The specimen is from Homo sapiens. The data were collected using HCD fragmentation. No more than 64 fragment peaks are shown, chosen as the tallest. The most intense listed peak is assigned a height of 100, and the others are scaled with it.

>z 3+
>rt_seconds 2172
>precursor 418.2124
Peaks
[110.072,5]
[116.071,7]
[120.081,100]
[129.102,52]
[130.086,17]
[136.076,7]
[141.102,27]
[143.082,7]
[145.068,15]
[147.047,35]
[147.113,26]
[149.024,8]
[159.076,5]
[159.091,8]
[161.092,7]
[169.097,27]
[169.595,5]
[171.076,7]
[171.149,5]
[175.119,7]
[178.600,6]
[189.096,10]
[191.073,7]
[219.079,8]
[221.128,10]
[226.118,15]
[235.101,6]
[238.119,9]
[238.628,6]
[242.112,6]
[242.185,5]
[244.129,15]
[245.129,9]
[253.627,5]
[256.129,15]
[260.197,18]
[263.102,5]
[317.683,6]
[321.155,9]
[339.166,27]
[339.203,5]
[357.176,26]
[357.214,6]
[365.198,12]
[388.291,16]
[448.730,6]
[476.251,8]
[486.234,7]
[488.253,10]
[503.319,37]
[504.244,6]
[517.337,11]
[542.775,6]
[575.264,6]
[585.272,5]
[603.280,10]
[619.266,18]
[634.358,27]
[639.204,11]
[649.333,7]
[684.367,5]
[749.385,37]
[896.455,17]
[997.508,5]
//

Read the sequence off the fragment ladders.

Converting the precursor at m/z 418.2124 (3+) to neutral mass gives 1251.615 Da.

Beginning at water plus a proton (19.018), read the y ions from the C-terminus:
y1 147.113: +128.095 = K
y2 260.197: +113.084 = L/I
y3 388.291: +128.094 = K
y4 503.319: +115.028 = D
y5 634.358: +131.039 = M
y6 749.385: +115.027 = D
y7 896.455: +147.070 = F
y8 997.508: +101.053 = T
Last y -> MH+ (whole peptide): 255.11 = a gap, left open

b-ion ladder, read starting at the N-terminus, from a single proton (1.007):
b2 169.097: +168.090 = a gap consistent with A + P
b3 256.129: +87.032 = S
b4 357.176: +101.047 = T
b5 504.244: +147.068 = F
b6 619.266: +115.022 = D

From these steps alone: [gap 168.090]STFDMDKLK. Mass does not tell L from I, so L stands for either.

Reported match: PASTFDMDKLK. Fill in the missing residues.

PA weighs 168.090, for the gap of 168.090.
Peptide mass: 1251.617 Da (calculated).

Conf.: 99%
Peak identities:
F immonium	120.081
y(1)-H2O	129.102
y(1)-NH3	130.086
a(2)	141.102
y(1)	147.113
internal AS	159.076
b(2)	169.097
b(3)-H2O	238.119
y(2)-H2O	242.185
internal DK	244.129
b(3)	256.129
y(2)	260.197
internal FD	263.102
y(5)^2+	317.683
b(4)-H2O	339.166
b(4)	357.176
internal DKL	357.214
y(3)	388.291
y(7)^2+	448.730
a(5)	476.251
b(5)-H2O	486.234
internal MDKL	488.253
y(4)	503.319
b(5)	504.244
y(9)^2+	542.775
b(6)	619.266
y(5)	634.358
y(6)	749.385
y(7)	896.455
y(8)	997.508